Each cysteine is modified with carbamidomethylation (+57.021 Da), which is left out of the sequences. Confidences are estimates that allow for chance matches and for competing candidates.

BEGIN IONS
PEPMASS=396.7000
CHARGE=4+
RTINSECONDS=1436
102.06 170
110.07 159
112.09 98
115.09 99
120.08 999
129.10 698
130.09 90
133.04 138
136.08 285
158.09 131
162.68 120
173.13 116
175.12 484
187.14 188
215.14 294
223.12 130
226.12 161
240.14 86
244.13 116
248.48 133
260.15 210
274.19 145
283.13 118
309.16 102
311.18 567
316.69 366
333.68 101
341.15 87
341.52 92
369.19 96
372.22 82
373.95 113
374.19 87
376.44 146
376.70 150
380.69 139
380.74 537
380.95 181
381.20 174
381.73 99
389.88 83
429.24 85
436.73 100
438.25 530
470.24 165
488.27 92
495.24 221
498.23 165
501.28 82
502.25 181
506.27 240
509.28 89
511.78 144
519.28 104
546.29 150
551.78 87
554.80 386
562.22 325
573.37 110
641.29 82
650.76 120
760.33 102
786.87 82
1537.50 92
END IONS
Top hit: M(+15.99)REEFDKIGMRR
Certainty: very strong
Formula: C65H110N22O20S2 | Calculated mass: 1582.7708 Da | Precursor mass error: +0.0 ppm | Matched intensity: 42% | Taxon: Homo sapiens | Precursor neutral mass: 1582.771 Da | Order taken from the database: M1-E4, G9-R11
Ion assignments: imm(E) = 102.06; imm(R-NH3) = 112.09; imm(F) = 120.08; y1-NH3 = 158.09; y1 = 175.12; y3-NH3(2+) = 223.12; b2-CH4SO = 240.14; y4(2+) = 260.15; y5(2+) = 316.69; y8(3+) = 341.52; b3-CH4SO = 369.19; y6-NH3(2+) = 372.22; y6(2+) = 380.74; y7-H2O(2+) = 429.24; y7(2+) = 438.25; b4-CH4SO = 498.23; y4-NH3 = 502.25; y8(2+) = 511.78; y4 = 519.28; b4 = 562.22; b6-CH4SO = 760.33

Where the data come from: Sample species: Homo sapiens. Sample details: treatment: untreated. For digestion, trypsin was used. Spectra from Orbitrap Exploris 240, fragmentation method HCD.